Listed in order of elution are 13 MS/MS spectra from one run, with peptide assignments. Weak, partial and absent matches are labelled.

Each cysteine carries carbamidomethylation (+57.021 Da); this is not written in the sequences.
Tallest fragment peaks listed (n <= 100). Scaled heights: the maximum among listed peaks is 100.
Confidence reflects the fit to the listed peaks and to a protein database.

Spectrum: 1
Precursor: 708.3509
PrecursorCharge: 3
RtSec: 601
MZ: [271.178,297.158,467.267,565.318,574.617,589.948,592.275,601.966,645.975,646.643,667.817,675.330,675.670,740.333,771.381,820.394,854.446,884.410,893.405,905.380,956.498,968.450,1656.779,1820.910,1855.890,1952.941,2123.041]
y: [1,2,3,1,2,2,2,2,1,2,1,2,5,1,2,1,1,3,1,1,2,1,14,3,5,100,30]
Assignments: 771.38 = y15^2, 1656.78 = y16 +D, 1952.94 = y19 +APQ, 467.27 = b5, 956.50 = b10, 820.39 = y16-17^2, 884.41 = y17-17^2, 968.45 = y19-17^2, 2123.04 = p, 297.16 = int APQ
Plausible peptides:
1. AVAPQDIGFGGAGSRSDPHQR, 0.60
2. something unlisted, 0.40

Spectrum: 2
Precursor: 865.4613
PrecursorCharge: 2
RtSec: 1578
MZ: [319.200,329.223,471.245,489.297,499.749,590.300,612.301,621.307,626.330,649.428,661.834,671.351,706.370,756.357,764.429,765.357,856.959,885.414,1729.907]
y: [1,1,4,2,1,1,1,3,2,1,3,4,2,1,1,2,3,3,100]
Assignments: 319.20 = y3 +ATK, 489.30 = y5 +VA, 756.36 = b8, 885.41 = b9 +E, 499.75 = b10^2 +L, 621.31 = b13^2 +AAT, 706.37 = b15^2 +VA, 612.30 = b13-18^2, 661.83 = b14-18^2, 856.96 = p-17^2, 1729.91 = p
Plausible peptides:
1. AEAEAARGELAATVAATK, 0.90
Elemental formula: C72H124N22O27
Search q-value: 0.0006
Taxon: Chlamydomonas reinhardtii
Order taken from the database: A1-G8, A11-T13, V14-A15, A16-K18

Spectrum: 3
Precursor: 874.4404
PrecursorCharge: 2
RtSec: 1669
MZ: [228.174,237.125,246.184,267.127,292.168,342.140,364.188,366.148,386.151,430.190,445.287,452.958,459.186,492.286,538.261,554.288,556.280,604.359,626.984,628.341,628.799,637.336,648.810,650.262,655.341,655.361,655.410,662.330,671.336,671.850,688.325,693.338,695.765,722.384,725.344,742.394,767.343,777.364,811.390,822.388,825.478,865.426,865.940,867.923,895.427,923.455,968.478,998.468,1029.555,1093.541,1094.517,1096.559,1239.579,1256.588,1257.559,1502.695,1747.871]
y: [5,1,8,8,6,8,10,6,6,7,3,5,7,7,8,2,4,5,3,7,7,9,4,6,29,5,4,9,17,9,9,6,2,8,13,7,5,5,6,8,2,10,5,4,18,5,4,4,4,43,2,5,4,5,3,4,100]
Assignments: 246.18 = y2 +VK, 895.43 = y7, 1093.54 = y9 +PT, 1256.59 = y10 +Y, 628.80 = y10^2, 742.39 = y12^2 +VK, 364.19 = b3 +TYV, 492.29 = b4 +K, 655.34 = b5 +Y, 1502.70 = b12, 538.26 = y9-18^2, 1239.58 = y10-17, 637.34 = b5-18, 237.13 = a2, 865.43 = p-18^2, 865.94 = p-17^2, 1747.87 = p, 386.15 = int PCQ, 650.26 = int PCQTY
Plausible peptides:
1. TYVKYPTPCQTYVK, 0.90
Elemental formula: C81H122N18O23S
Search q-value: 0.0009
Order taken from the database: T1-Y2, P6-T7, P8-Y12, V13-K14

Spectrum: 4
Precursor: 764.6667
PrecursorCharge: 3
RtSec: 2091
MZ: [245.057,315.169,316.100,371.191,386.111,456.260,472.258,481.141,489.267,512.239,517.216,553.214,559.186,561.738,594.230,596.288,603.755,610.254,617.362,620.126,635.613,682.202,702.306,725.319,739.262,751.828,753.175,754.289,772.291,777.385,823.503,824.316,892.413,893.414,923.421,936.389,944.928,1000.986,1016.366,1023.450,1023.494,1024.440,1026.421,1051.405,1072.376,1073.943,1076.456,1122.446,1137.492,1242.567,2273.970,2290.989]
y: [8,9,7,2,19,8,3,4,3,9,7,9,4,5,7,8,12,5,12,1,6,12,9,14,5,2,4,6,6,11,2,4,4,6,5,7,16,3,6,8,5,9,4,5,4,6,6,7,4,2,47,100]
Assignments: 617.36 = y6, 777.39 = y7 +C, 892.41 = y8 +D, 1023.45 = y9 +M, 512.24 = y9^2, 751.83 = y13^2, 944.93 = y16^2 +EKE, 1051.41 = b9, 1122.45 = b10 +A, 561.74 = b10^2, 315.17 = y3-18, 386.11 = b4-18, 772.29 = b7-18, 553.21 = b10-17^2
Plausible peptides:
1. EGGCEKEFNAFMDCGVKGEK, 0.90
Elemental formula: C95H146N26O34S3
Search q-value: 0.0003
Taxon: Chlamydomonas reinhardtii
Order taken from the database: E1-C4, E5-E7, F8-N9, G15-K20

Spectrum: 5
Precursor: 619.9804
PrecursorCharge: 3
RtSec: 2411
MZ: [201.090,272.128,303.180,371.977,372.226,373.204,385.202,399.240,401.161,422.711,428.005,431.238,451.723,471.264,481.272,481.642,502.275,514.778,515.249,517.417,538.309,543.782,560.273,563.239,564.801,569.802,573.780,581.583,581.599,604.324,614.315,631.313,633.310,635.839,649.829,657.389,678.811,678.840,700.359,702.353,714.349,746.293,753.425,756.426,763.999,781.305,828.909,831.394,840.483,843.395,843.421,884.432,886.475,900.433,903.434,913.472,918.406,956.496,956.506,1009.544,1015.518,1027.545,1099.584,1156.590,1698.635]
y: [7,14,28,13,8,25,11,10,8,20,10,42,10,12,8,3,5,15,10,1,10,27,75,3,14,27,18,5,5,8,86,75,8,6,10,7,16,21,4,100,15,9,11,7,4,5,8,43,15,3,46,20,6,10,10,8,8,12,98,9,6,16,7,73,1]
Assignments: 303.18 = y3 +AGR, 431.24 = y5 +GA, 560.27 = y6 +E, 631.31 = y7 +A, 702.35 = y8 +A, 831.39 = y9 +E, 451.72 = y10^2 +A, 1015.52 = y11 +L, 543.78 = y12^2 +A, 272.13 = b3 +AAE, 401.16 = b4 +E, 843.42 = b9, 956.51 = b10 +L, 1027.55 = b11 +A, 1156.59 = b12 +E, 614.32 = b13^2 +A, 649.83 = b14^2 +A, 714.35 = b15^2 +E, 884.43 = y10-18, 1009.54 = b11-18, 372.23 = int KTAA
Plausible peptides:
1. AAEEKTAAALAEAAEGAAGR, 0.99
Elemental formula: C76H128N24O30
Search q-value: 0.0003
Taxon: Chlamydomonas reinhardtii
Order taken from the database: A1-E3, K5-A8, G16-A17, A18-R20

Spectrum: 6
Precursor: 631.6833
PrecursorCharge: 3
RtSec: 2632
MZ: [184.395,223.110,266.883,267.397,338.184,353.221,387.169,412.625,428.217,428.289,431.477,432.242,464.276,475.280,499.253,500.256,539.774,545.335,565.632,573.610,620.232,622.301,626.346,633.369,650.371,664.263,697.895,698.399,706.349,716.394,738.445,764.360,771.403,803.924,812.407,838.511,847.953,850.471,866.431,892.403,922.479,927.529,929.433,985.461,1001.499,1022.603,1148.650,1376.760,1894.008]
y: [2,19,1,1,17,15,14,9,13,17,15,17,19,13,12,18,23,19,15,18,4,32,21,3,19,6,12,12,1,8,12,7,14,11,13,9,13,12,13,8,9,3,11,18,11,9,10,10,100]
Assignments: 475.28 = y4, 927.53 = y8, 464.28 = y8^2, 697.90 = y13^2, 803.92 = y15^2 +PD, 499.25 = b5, 1376.76 = y13-18, 764.36 = b8-18, 698.40 = y13^2 13C
Plausible peptides:
1. KASPDPEGLAPLLEGSRR, 0.60
2. something unlisted, 0.40

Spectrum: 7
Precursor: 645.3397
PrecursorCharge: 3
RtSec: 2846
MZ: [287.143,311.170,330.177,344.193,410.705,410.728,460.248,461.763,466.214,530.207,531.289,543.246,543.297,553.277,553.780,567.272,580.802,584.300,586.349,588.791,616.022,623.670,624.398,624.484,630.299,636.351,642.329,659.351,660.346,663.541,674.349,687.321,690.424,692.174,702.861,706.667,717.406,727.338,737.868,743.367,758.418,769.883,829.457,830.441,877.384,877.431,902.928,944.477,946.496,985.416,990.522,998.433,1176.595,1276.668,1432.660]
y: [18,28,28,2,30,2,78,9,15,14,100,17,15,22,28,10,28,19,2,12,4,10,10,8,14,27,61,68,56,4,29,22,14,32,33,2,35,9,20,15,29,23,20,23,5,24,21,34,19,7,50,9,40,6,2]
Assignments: 460.25 = y4, 531.29 = y5 +A, 659.35 = y6 +Q, 330.18 = y6^2, 758.42 = y7 +V, 829.46 = y8 +A, 944.48 = y9 +D, 717.41 = b7, 877.43 = b8 +C, 990.52 = b9 +L, 553.28 = b10^2 +D, 1176.60 = b11 +A, 588.79 = b11^2, 737.87 = b14^2 +VQA, 642.33 = y6-17, 769.88 = y14-17^2, 553.78 = b10^2 13C
Plausible peptides:
1. GLAHPQLCLDAVQAGVER, 0.90
Elemental formula: C82H136N26O26S
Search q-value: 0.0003
Taxon: Chlamydomonas reinhardtii
Order taken from the database: G1-L7, G15-R18

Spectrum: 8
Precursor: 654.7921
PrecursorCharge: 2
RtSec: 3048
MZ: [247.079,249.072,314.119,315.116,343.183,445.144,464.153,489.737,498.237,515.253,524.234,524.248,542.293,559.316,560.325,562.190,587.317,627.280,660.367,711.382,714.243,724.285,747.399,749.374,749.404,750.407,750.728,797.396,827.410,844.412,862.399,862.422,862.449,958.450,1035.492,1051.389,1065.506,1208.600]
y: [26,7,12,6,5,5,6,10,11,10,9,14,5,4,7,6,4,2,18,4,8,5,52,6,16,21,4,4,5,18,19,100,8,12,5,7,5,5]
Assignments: 747.40 = y6, 862.42 = y7 +D, 247.08 = b2 +DM, 562.19 = b5 +EAD, 844.41 = y7-18
Plausible peptides:
1. DMEADQTTLER, 0.90
Elemental formula: C51H85N15O23S
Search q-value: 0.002
Order taken from the database: D1-M2, E3-A4, Q6-R11

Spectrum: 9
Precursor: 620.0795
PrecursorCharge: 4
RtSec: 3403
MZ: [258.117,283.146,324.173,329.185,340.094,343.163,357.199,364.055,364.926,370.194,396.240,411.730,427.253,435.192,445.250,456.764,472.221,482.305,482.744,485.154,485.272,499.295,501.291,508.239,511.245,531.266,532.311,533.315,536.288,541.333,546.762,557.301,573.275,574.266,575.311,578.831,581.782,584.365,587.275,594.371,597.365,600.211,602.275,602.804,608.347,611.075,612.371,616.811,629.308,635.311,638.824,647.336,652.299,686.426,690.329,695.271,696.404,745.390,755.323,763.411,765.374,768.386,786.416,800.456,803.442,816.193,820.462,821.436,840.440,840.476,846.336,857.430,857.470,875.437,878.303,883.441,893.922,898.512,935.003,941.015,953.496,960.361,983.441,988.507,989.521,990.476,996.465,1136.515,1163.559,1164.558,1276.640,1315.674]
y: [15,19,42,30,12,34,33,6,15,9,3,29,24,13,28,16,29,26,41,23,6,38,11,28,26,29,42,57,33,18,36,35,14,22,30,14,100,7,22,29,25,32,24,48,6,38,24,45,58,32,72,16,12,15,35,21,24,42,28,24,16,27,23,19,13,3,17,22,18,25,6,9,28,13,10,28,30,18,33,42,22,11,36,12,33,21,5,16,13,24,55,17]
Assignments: 532.31 = y5, 647.34 = y6 +D, 324.17 = y6^2, 875.44 = y8 +DL, 990.48 = y9 +D, 531.27 = y10^2 +A, 581.78 = y11^2 +T, 745.39 = y14^2 +TII, 541.33 = b5, 612.37 = b6 +A, 800.46 = b8 +TS, 857.47 = b9 +G, 988.51 = b10 +M, 857.43 = y8-18, 573.28 = y11-17^2, 629.31 = y12-18^2, 594.37 = b6-18, 696.40 = b7-17, 840.44 = b9-17, 536.29 = b11-18^2, 427.25 = int EILA
Plausible peptides:
1. GKEILATSGMTIITADDLDDAAKK, 0.90
Elemental formula: C105H181N27O39S
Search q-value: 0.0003
Taxon: Chlamydomonas reinhardtii
Order taken from the database: G1-L5, T7-S8, T11-I13, D17-L18, D20-K24

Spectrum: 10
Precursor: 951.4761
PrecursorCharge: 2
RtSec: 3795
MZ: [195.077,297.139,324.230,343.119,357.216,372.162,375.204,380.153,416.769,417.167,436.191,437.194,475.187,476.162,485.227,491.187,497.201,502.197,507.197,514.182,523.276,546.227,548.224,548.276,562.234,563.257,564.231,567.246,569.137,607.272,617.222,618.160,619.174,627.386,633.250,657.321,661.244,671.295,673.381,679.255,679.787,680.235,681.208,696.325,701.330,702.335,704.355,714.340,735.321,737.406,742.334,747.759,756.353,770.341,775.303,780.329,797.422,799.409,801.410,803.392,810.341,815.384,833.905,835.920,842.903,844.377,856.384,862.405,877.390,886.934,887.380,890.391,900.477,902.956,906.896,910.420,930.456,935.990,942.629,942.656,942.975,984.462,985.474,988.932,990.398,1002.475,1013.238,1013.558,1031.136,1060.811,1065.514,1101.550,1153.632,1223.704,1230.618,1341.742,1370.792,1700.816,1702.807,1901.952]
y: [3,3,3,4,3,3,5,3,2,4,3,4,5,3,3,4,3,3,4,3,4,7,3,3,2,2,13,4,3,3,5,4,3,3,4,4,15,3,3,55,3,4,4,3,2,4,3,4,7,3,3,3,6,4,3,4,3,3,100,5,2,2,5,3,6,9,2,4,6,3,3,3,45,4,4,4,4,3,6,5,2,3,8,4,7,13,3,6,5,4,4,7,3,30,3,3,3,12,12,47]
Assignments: 375.20 = y3 +AER, 704.36 = y6 +SLE, 801.41 = y7 +P, 900.48 = y8 +V, 1013.56 = y9 +I, 1223.70 = y11 +PI, 564.23 = b5, 679.26 = b6 +D, 1002.48 = b9 +PII, 1101.55 = b10 +V, 546.23 = b5-18, 661.24 = b6-18, 984.46 = b9-18, 942.98 = p-17^2, 1901.95 = p, 324.23 = int PII
Plausible peptides:
1. FGTEEDPIIVPSLEAER, 0.90
Elemental formula: C84H132N20O30
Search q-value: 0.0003
Taxon: Chlamydomonas reinhardtii
Order taken from the database: F1-E5, P7-I8, S12-E14, A15-R17

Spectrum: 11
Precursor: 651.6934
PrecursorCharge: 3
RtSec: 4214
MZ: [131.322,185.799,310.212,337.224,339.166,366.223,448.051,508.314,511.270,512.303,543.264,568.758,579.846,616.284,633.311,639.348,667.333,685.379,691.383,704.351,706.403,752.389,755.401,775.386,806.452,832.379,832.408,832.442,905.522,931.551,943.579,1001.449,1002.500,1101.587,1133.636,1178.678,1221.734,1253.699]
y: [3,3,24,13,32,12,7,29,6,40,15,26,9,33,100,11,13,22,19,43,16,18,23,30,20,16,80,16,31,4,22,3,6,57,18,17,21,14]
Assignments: 633.31 = y6, 704.35 = y7 +A, 775.39 = y8 +A, 832.41 = y9 +G, 1101.59 = y12 +VGL, 1178.68 = b13, 616.28 = y6-17, 310.21 = int PLV, 508.31 = int PTPLV
Plausible peptides:
1. SGTVPTPLVVGLGAACAVAGR, 0.90
Elemental formula: C84H145N25O26S
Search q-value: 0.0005
Taxon: Chlamydomonas reinhardtii
Order taken from the database: S1-V9, V10-L12, C16-R21

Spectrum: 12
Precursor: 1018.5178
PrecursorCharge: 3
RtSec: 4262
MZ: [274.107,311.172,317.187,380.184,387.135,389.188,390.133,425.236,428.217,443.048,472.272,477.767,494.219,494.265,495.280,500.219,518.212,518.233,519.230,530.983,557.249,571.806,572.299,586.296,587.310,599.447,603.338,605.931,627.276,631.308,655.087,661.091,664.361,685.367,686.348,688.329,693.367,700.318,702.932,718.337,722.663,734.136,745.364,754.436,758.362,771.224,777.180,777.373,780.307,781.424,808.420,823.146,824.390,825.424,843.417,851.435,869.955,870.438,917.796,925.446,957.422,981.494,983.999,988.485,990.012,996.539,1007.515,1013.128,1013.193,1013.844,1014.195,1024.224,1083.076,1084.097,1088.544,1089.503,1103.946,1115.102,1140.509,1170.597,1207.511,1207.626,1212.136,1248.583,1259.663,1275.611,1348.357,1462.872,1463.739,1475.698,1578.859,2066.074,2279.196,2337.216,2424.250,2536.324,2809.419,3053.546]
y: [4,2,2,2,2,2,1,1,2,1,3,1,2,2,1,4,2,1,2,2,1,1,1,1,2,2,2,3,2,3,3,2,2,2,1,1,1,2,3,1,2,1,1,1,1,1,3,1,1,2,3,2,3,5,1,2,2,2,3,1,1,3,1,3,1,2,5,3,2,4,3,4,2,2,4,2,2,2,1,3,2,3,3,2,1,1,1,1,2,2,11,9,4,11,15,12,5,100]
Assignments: 494.27 = y4, 825.42 = y7 +PYA, 1578.86 = y15, 869.96 = y16^2 +C, 984.00 = y18^2 +DL, 2066.07 = y19 +V, 1083.08 = y20^2 +V, 2279.20 = y21 +N, 1212.14 = y23^2 +SG, 2536.32 = y24 +L, 2809.42 = y27 +GSE, 389.19 = b4, 518.23 = b5 +E, 631.31 = b6 +L, 718.34 = b7 +S, 988.49 = b10 +GNV, 1475.70 = b14, 781.42 = y15-17^2, 1259.66 = y24-18^2, 500.22 = b5-18, 3053.55 = p, 428.22 = int NVVD
Plausible peptides:
1. LMGSELSGNVVDLCPVGALTSKPYAFTAR, 0.90
Elemental formula: C134H217N35O42S2
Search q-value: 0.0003
Order taken from the database: L1-M2, G3-S4, D12-L13, P15-K22, P23-A25, F26-R29

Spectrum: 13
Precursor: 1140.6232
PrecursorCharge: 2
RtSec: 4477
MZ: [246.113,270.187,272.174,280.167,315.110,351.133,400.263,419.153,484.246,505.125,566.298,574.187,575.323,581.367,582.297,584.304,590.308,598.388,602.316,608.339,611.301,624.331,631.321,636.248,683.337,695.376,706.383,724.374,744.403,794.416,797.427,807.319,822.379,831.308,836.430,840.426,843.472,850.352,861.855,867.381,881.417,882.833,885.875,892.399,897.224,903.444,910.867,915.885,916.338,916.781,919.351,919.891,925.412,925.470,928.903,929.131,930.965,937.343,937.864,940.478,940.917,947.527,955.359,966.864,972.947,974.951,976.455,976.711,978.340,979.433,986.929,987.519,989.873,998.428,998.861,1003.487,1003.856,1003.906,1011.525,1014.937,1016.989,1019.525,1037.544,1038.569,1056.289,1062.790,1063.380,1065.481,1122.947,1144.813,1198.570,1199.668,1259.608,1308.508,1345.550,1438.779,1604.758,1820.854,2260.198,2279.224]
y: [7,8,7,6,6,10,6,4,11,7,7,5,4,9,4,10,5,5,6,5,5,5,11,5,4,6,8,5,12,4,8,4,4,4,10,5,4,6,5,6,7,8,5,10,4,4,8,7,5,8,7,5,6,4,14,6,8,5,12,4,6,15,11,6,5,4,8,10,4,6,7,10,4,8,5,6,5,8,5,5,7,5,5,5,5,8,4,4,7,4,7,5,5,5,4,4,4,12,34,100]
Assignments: 631.32 = y6, 744.40 = y7 +L, 843.47 = y8 +V, 987.52 = y10 +GS, 1199.67 = y12 +VI, 947.53 = y19^2, 484.25 = b5, 683.34 = b7 +QA, 836.43 = b9-17
Plausible peptides:
1. TGVEPQAIGDIVIGSVLGPSSQR, 0.90
Elemental formula: C98H166N28O34
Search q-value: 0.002
Taxon: Chlamydomonas reinhardtii
Order taken from the database: T1-E4, Q6-A7, I8-I11, V12-I13, G14-S15, G18-R23

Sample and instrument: For digestion, trypsin was used. The instrument was Q Exactive.